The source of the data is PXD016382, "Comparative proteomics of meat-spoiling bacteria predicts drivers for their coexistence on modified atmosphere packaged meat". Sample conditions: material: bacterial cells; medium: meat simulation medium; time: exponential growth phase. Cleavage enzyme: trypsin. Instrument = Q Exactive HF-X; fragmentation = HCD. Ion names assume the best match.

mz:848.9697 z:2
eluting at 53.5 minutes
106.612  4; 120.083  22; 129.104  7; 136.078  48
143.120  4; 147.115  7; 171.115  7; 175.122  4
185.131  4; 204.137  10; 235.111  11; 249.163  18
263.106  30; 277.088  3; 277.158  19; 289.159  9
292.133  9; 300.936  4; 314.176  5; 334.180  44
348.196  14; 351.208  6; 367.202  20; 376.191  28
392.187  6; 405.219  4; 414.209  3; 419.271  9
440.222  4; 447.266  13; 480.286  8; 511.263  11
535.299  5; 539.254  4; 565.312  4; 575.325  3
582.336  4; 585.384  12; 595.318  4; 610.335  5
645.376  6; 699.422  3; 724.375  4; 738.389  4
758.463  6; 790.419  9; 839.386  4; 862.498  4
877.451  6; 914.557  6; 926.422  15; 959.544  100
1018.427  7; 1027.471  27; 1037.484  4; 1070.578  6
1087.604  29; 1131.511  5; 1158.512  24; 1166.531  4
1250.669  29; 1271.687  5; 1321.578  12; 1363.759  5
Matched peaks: 175.122 y1, 585.384 y5, 699.422 y6, 862.498 y7, 959.544 y8, 1087.604 y9, 1250.669 y10, 1363.759 y11, 171.115 b2, 334.180 b3, 447.266 b4, 610.335 b5, 738.389 b6, 1070.578 y9-NH3, 535.299 y9-H2O++, 143.120 a2, 419.271 a4, 582.336 a5, 235.111 AY internal, 249.163 YL-CO internal, 277.158 YL internal, 292.133 YQ internal, 348.196 AYL internal, 405.219 LYQ internal, 440.222 YLY internal, 511.263 AYLY internal, 136.078 immonium Y
Possible peptides:
#1 VAYLYQPYNPSILR (confidence 0.99)
Modifications: none; Chemical formula: C81H121N19O21; Calculated monoisotopic mass: 1695.8984 Da; Backbone bonds with an ion: 9 of 13; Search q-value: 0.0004; Observed mass: 1695.925 Da
Probably mixed in: FDLYMTSDEDIYGK (2+), giving 147.115 y1, 204.137 y2, 263.106 b2, 367.202 y3, 376.191 b3, 480.286 y4, 539.254 b4, 595.318 y5, 839.386 y7, 926.422 y8, 1027.471 y9, 1158.512 y10, 1321.578 y11